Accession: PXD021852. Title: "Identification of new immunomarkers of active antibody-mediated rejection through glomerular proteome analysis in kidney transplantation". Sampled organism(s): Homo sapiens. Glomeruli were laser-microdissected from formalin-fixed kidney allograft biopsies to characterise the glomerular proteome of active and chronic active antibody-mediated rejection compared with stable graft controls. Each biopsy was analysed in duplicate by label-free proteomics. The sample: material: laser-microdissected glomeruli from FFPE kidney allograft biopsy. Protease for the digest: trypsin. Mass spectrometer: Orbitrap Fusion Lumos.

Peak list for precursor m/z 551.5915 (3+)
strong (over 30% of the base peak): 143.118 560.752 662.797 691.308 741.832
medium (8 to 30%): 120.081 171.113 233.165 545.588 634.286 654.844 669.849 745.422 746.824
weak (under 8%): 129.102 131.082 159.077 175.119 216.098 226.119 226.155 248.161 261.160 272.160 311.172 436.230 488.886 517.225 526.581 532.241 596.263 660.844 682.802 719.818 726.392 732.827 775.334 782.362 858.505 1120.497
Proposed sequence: GLTGGFGSH[Carbamidomethyl]SVC[Carbamidomethyl]GGFR, likely, 75%
Precursor neutral mass: 1651.753 Da
Marked peaks: 120.081 imm(F), 131.082 int TG-28, 143.118 a2, 159.077 int TG, 171.113 b2, 175.119 y1, 216.098 int TGG, 272.160 b3, 311.172 b4-18, 436.230 y4, 532.241 y9(2+), 545.588 precursor-18(3+), 560.752 y10(2+), 596.263 y5, 634.286 y11(2+), 662.797 y12(2+), 691.308 y13(2+), 732.827 y14-18(2+), 741.832 y14(2+), 782.362 y7, 1120.497 y10